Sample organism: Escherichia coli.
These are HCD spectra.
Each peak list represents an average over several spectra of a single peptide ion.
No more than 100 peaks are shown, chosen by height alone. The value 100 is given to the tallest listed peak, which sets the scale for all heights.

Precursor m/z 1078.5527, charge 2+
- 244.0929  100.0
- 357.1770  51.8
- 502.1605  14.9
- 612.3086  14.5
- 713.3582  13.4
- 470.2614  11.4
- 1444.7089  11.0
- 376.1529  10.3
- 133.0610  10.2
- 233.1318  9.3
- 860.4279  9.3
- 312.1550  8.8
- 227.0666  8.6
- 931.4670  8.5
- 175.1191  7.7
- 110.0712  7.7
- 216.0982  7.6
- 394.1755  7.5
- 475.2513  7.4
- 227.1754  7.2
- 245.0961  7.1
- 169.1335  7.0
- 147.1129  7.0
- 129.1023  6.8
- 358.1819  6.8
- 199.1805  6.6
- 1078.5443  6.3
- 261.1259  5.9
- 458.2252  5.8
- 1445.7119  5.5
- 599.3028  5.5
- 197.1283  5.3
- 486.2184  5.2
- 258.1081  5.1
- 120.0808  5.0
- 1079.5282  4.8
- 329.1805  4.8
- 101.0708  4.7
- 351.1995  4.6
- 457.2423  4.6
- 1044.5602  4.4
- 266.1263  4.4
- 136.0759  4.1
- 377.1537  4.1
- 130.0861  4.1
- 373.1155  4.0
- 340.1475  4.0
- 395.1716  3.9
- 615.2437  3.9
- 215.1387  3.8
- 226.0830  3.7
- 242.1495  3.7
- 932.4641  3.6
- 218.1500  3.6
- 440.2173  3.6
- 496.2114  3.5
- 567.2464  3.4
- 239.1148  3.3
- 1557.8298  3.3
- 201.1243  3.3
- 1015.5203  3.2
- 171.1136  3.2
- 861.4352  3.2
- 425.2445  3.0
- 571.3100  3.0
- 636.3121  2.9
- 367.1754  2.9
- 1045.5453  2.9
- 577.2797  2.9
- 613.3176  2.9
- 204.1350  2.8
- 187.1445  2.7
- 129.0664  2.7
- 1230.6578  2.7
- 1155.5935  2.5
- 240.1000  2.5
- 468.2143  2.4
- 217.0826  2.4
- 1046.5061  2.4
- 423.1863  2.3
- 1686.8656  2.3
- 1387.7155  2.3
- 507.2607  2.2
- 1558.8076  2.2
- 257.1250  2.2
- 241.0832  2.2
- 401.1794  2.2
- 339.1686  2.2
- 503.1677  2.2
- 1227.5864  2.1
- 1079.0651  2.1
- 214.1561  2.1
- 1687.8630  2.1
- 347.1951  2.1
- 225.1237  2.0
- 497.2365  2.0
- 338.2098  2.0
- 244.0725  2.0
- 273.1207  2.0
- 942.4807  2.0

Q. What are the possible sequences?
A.
- DQLLEIGSQQLAFTHQEAK (confidence 99%)

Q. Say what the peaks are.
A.
147.1129: y1
218.1500: y2
347.1951: y3
475.2513: y4
612.3086: y5
713.3582: y6
860.4279: y7
931.4670: y8
1044.5602: y9
1387.7155: y12
1444.7089: y13
1686.8656: y15
244.0929: b2
357.1770: b3
470.2614: b4
599.3028: b5
129.1023: y1-H2O
130.0861: y1-NH3
201.1243: y2-NH3
457.2423: y4-H2O
458.2252: y4-NH3
1155.5935: y10-NH3
226.0830: b2-H2O
227.0666: b2-NH3
339.1686: b3-H2O
340.1475: b3-NH3
216.0982: a2
329.1805: a3
571.3100: a5
1078.5443: p++
171.1136: int(IG)
199.1805: int(LL-CO)
214.1561: int(QL-CO)
227.1754: int(LL)
239.1148: int(TH)
240.1000: int(QE-H2O)
242.1495: int(QL)
257.1250: int(QQ)
258.1081: int(QE)
266.1263: int(HQ)
273.1207: int(GSQ)
367.1754: int(THQ)
377.1537: int(HQE-H2O)
395.1716: int(HQE)
401.1794: int(GSQQ)
496.2114: int(THQE)
101.0708: imm Q
110.0712: imm H
120.0808: imm F
245.0961: b2 iso1
358.1819: b3 iso1
613.3176: y5 iso1
861.4352: y7 iso1
932.4641: y8 iso1
1445.7119: y13 iso1
1687.8630: y15 iso1

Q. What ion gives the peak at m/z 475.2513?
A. The m/z 475.2513 peak is y4, meaning the last 4 residues (QEAK), charge 1+.

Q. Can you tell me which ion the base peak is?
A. The peak at m/z 244.0929 is the ion b2, which here means the first 2 residues (DQ), charge 1+.

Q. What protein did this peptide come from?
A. HTH-type transcriptional regulator MalT (malT, P06993), residues 174 to 192.

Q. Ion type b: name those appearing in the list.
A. b2, b3, b4 and b5.